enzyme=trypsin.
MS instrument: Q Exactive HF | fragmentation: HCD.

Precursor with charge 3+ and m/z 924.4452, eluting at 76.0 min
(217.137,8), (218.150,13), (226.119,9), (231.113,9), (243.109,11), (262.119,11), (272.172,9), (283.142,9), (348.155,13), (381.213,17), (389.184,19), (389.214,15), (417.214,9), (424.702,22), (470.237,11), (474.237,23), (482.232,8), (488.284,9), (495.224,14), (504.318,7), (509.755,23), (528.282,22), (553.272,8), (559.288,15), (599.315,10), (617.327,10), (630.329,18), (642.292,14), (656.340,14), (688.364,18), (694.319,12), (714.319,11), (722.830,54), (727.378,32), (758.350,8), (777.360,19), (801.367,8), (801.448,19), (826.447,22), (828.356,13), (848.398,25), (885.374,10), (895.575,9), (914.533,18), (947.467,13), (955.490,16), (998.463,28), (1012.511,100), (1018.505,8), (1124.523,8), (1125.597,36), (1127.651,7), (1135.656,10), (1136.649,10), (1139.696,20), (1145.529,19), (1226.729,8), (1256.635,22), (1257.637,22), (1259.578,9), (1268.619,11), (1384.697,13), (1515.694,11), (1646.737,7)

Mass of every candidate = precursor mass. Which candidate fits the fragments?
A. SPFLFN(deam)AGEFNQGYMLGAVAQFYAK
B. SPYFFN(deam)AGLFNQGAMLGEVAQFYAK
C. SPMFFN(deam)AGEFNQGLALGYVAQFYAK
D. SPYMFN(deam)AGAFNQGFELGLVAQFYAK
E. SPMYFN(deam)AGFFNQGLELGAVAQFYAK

Select B (SPYFFN(deam)AGLFNQGAMLGEVAQFYAK).

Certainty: 0.95
Fragment assignments:
| m/z | ion |
|---|---|
| 218.150 | y2 |
| 243.109 | NQ internal |
| 262.119 | FN internal |
| 348.155 | b3 |
| 381.213 | y3 |
| 495.224 | b4 |
| 528.282 | y4 |
| 642.292 | b5 |
| 656.340 | y5 |
| 727.378 | y6 |
| 826.447 | y7 |
| 828.356 | b7 |
| 885.374 | b8 |
| 955.490 | y8 |
| 998.463 | b9 |
| 1012.511 | y9 |
| 1125.597 | y10 |
| 1145.529 | b10 |
| 1256.635 | y11 |
| 1257.637 | y11 13C |
| 1259.578 | b11 |
| 1384.697 | y13 |
| 1515.694 | b14 |
| 1646.737 | b15 |